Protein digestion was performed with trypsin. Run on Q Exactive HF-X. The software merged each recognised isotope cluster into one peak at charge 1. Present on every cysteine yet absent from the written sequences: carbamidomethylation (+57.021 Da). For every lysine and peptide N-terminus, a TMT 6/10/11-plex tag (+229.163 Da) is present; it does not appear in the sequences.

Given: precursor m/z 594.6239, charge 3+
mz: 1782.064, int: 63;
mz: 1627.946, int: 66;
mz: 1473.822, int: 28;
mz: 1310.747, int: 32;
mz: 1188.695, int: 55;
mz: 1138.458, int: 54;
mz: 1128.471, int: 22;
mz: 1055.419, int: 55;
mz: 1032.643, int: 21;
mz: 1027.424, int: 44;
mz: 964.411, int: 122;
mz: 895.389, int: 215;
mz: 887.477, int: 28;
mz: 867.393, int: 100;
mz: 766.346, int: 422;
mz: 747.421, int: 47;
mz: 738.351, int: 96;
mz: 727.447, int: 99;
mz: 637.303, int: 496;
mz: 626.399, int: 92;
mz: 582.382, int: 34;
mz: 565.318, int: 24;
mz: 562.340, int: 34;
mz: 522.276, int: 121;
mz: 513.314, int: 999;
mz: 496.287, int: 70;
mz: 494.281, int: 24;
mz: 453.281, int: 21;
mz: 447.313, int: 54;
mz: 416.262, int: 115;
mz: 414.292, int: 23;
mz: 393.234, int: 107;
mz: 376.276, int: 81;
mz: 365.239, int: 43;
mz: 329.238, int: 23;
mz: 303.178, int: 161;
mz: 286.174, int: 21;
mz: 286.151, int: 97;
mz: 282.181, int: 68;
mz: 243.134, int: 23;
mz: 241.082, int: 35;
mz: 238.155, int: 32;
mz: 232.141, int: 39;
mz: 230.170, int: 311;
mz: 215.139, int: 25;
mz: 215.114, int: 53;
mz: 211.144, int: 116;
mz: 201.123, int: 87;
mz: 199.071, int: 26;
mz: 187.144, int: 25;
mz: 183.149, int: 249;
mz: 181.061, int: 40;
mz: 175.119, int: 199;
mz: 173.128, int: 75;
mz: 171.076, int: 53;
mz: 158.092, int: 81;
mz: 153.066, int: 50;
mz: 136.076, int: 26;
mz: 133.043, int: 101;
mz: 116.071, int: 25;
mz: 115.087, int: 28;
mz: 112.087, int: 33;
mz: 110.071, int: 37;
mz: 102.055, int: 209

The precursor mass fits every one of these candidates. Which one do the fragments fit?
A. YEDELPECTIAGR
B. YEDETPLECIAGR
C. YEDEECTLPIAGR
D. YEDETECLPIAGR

C

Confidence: 99%
Peak labels: 102.055 [immonium E], 112.087 [immonium R-NH3], 133.043 [immonium C(cam)], 136.076 [immonium Y], 158.092 [y1-NH3], 175.119 [y1], 183.149 [int(LP-CO)], 187.144 [int(TL-CO)], 211.144 [int(LP)], 215.114 [y2-NH3], 215.139 [int(TL)], 230.170 [cleaved tag], 232.141 [y2], 282.181 [int(PIA)], 286.151 [y3-NH3], 303.178 [y3], 365.239 [a1], 393.234 [b1], 416.262 [y4], 494.281 [a2], 496.287 [y5-NH3], 513.314 [y5], 522.276 [b2], 626.399 [y6], 637.303 [b3], 727.447 [y7], 738.351 [a4], 766.346 [b4], 867.393 [a5], 887.477 [y8], 895.389 [b5], 1027.424 [a6], 1055.419 [b6], 1138.458 [b7-H2O]